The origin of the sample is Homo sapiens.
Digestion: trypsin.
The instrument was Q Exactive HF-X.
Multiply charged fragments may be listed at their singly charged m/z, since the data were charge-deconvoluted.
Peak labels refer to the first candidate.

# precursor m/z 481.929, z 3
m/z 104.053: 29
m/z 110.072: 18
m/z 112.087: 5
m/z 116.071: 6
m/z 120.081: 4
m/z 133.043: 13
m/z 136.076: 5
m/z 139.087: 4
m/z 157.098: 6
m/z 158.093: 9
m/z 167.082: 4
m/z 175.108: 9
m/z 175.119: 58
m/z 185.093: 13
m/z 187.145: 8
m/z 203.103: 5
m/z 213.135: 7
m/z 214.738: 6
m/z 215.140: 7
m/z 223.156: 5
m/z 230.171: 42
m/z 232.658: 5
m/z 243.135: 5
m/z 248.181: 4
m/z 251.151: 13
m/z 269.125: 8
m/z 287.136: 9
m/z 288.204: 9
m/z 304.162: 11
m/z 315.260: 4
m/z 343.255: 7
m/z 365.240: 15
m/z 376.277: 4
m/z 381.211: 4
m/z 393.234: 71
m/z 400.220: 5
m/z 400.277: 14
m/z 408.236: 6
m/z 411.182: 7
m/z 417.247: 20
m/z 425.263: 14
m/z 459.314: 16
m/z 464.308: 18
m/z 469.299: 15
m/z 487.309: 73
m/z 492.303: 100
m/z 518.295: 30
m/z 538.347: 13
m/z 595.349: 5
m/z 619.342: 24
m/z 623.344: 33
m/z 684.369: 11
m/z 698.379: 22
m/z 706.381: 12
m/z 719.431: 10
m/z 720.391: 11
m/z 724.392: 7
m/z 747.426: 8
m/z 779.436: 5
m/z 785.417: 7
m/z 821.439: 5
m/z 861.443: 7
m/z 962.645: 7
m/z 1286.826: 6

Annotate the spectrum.
175.12 is y1 +R | 304.16 is y2 +E | 417.25 is y3 +L | 518.30 is y4 +T | 619.34 is y5 +T | 720.39 is y6 +T | 821.44 is y7 +T | 393.23 is b1 +(+229.16)-Y | 492.30 is b2 +V | 623.34 is b3 +M | 724.39 is b4 +T | 158.09 is y1-NH3 | 287.14 is y2-NH3 | 400.22 is y3-NH3 | 706.38 is b4-H2O | 365.24 is a1 | 464.31 is a2 | 595.35 is a3 | 175.11 is int(TT-CO) | 185.09 is int(TT-H2O) | 187.15 is int(TL-CO) | 203.10 is int(TT) | 215.14 is int(TL) | 243.14 is int(LE) | 104.05 is immonium M | 112.09 is immonium R-NH3 | 136.08 is immonium Y | 230.17 is cleaved tag

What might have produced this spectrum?
(+229.16)-YVMTTTTLER
ID confidence: 99%

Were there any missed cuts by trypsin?
The peptide contains none.

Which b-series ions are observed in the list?
b1, b2, b3 and b4.

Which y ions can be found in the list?
y1, y2, y3, y4, y5, y6 and y7.